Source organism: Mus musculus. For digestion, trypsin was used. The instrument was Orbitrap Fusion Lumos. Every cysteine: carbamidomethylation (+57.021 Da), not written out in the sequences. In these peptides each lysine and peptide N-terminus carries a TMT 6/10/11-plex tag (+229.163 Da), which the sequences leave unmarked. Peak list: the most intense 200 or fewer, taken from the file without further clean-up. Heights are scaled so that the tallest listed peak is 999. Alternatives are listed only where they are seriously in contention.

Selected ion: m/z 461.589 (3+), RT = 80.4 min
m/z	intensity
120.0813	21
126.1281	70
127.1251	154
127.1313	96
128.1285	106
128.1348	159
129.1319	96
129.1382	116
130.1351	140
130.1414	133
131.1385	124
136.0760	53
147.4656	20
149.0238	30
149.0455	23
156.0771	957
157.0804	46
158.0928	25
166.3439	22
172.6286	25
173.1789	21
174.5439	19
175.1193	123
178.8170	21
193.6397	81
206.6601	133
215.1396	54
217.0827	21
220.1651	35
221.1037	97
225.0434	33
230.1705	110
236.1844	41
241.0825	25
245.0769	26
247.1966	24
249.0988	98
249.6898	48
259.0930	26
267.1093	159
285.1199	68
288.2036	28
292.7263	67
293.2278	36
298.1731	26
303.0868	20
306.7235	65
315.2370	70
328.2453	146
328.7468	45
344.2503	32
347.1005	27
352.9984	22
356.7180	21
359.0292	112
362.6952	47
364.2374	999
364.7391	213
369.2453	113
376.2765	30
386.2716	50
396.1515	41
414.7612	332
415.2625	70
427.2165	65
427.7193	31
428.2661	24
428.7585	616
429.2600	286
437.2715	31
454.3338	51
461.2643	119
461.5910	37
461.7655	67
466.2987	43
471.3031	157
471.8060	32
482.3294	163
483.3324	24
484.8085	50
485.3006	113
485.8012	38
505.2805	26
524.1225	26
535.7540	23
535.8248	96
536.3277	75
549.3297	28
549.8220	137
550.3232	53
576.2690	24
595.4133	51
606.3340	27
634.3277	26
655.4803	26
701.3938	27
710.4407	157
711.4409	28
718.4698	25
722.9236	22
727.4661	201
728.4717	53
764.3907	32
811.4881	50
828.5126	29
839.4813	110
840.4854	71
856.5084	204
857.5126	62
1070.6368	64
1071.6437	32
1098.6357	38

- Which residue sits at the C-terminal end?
  Histidine [H].

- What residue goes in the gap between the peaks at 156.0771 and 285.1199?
  Taking the difference yields 129.0428, in agreement with glutamate (E), residue mass 129.0426.

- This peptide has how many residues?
  The peptide has 9 residues.

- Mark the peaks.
  156.0771	y1 +H
285.1199	y2 +E
386.2716	b1 +R
193.6397	b1^2
306.7235	b3^2 +IL
727.4661	b4 +D
364.2374	b4^2
856.5084	b5 +E
428.7585	b5^2
485.3006	b6^2 +I
1098.6357	b7 +E
549.8220	b7^2
267.1093	y2-H2O
396.1515	y3-H2O
482.3294	b2-NH3
595.4133	b3-NH3
710.4407	b4-NH3
839.4813	b5-NH3
828.5126	a5
1070.6368	a7
461.5910	precursor^3
217.0827	int. DE-CO
241.0825	int. EE-H2O
245.0769	int. DE
259.0930	int. EE
230.1705	whole tag
126.1281	reporter
127.1251	reporter
127.1313	reporter
128.1285	reporter
128.1348	reporter
129.1319	reporter
129.1382	reporter
130.1351	reporter
130.1414	reporter
131.1385	reporter
157.0804	y1 iso1
364.7391	b4^2 iso1
429.2600	b5^2 iso1
483.3324	b2-NH3 iso1
485.8012	b6^2 iso1
550.3232	b7^2 iso1
711.4409	b4-NH3 iso1
728.4717	b4 iso1
840.4854	b5-NH3 iso1
857.5126	b5 iso1
1071.6437	a7 iso1

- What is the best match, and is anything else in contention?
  {"RILDEIEEH": "high, 99%"}

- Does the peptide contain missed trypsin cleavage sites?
  The count is 1, after R1.